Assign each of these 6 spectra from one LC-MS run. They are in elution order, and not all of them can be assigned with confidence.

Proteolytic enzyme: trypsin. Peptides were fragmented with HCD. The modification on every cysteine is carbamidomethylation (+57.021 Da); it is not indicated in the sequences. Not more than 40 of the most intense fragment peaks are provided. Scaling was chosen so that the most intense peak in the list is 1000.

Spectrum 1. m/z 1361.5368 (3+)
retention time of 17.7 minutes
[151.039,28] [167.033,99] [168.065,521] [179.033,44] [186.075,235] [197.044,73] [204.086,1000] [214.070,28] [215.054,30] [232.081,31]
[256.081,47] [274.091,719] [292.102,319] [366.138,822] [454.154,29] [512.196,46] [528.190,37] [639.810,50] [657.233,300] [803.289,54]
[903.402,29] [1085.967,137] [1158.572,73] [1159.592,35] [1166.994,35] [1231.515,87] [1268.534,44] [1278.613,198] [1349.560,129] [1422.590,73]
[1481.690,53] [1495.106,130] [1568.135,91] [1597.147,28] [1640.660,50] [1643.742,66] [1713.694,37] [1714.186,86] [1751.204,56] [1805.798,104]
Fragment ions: no assignments
Top hit: unidentified

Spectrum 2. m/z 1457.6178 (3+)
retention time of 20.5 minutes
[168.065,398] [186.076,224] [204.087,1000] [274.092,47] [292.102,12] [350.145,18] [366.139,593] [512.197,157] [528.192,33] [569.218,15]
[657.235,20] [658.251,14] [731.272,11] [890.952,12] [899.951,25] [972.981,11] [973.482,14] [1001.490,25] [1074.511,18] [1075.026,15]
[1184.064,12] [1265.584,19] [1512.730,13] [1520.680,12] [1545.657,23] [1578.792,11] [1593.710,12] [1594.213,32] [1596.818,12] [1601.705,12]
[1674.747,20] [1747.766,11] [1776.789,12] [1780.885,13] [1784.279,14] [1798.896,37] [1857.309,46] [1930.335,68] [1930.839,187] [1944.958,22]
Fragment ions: no assignments
Top hit: none found

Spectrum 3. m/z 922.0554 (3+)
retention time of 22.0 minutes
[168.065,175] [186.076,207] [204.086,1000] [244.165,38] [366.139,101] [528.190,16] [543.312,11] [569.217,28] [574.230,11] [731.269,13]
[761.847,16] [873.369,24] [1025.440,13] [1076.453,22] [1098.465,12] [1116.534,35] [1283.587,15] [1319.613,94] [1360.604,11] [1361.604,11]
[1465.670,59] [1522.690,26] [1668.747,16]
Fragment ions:
204.086 → oxonium HexNAc
186.076 → oxonium HexNAc-H2O
168.065 → oxonium HexNAc-2H2O
366.139 → oxonium HexHexNAc
1319.613 → Y1
1465.670 → Y1+Fuc
244.165 → y2
1116.534 → Y0
1522.690 → Y2
873.369 → b8
1668.747 → Y2+Fuc
761.847 → Y2^2
528.190 → oxonium Hex2HexNAc
543.312 → y5
574.230 → b5
Top hit: N(+1647.61)ECGILADPK (prob. 0.90)
Chemical formula: C110H182N18O61S | Share of listed intensity explained: 94% | Backbone bonds with an ion: 2 of 9

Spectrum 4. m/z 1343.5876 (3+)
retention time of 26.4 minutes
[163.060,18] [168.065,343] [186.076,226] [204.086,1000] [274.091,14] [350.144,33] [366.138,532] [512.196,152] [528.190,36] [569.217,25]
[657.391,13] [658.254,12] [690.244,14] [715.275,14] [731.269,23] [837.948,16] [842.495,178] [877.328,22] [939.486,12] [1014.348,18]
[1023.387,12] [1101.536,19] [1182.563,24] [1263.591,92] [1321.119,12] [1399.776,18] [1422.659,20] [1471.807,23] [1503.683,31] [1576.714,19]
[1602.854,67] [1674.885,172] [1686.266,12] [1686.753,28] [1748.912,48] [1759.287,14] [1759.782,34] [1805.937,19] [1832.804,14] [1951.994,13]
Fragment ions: no assignments
Top hit: no confident match

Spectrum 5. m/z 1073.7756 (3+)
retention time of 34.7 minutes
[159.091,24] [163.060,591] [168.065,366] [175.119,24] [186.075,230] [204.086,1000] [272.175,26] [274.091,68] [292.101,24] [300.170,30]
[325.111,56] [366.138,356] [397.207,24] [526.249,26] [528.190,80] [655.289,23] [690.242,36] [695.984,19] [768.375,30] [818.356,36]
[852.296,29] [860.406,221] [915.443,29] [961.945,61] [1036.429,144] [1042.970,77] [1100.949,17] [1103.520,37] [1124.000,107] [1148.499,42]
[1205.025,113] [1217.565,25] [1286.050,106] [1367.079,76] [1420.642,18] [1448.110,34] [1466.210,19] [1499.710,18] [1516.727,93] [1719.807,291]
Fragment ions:
204.086 → oxonium HexNAc
168.065 → oxonium HexNAc-2H2O
366.138 → oxonium HexHexNAc
1719.807 → Y1
186.075 → oxonium HexNAc-H2O
860.406 → Y1^2
1205.025 → Y5^2
1124.000 → Y4^2
1516.727 → Y0
528.190 → oxonium Hex2HexNAc
1042.970 → Y3^2
961.945 → Y2^2
1103.520 → y9
300.170 → b2
768.375 → y6
915.443 → y7
272.175 → a2
526.249 → y4
1217.565 → y10
397.207 → y3
159.091 → W immonium
655.289 → y5
Top hit: LWNSTFLEEYSK carrying about 1703 Da of N-glycan of unsettled composition (prob. 0.90)

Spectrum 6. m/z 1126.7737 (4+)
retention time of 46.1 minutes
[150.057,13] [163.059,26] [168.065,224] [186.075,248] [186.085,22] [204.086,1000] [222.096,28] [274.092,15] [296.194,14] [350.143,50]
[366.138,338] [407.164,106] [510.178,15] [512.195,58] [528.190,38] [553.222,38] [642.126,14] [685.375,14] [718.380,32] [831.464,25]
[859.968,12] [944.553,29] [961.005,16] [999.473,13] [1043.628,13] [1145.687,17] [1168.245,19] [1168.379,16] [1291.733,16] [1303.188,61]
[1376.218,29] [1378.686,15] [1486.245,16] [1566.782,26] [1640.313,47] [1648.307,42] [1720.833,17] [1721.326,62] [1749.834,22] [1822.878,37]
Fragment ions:
204.086 → oxonium HexNAc
366.138 → oxonium HexHexNAc
186.075 → oxonium HexNAc-H2O
168.065 → oxonium HexNAc-2H2O
1303.188 → Y1^2
512.195 → oxonium HexHexNAcFuc
528.190 → oxonium Hex2HexNAc
718.380 → y6
944.553 → y8
1376.218 → Y1+Fuc^2
1566.782 → Y4^2
831.464 → y7
1291.733 → y11
685.375 → b6
296.194 → b3-H2O
1043.628 → y9
Top hit: LSLLEEPGNGTFTVILNQLTSR, glycosylated (about 2102 Da of glycan, composition uncertain) (prob. 0.90)